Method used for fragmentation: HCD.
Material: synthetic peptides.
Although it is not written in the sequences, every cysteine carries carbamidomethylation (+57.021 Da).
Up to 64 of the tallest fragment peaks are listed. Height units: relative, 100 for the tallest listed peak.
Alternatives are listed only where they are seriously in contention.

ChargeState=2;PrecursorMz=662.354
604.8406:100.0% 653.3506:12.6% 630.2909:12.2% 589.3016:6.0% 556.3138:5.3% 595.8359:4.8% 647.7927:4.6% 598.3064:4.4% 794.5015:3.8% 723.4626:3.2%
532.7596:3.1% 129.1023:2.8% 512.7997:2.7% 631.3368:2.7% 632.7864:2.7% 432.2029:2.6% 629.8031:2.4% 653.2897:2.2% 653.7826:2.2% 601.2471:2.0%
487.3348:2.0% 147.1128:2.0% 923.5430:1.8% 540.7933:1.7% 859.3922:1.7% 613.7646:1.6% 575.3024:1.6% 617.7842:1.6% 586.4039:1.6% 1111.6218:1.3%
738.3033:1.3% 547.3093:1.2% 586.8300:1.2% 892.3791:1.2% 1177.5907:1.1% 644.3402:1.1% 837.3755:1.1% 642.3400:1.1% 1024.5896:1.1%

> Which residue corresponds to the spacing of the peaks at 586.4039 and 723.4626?
gap=137.0587; residue=histidine (H); residue mass=137.0589

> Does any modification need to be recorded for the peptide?
Modifications to report: none.

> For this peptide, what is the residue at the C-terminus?
K (lysine).

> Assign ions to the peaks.
y1	147.11
y4	487.33
y5	586.40
y6	723.46
y7	794.50
y8	923.54
y9	1024.59
y9++	512.80
y10	1111.62
y10++	556.31
y11++	604.84
b6	601.25
b7	738.30
b8	837.38
b10++	532.76
b11	1177.59
b11++	589.30
y1-H2O	129.10
y10-H2O++	547.31
y11-H2O++	595.84
precursor-H2O++	653.35

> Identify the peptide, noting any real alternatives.
DPSTEAHVRALK 0.99

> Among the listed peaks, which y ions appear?
y1, y4, y5, y6, y7, y8, y9, y10 and y11.

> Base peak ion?
The signal at m/z 604.8406 corresponds to y11++, namely the last 11 residues (PSTEAHVRALK), charge 2+.

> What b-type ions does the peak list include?
b6, b7, b8, b10 and b11.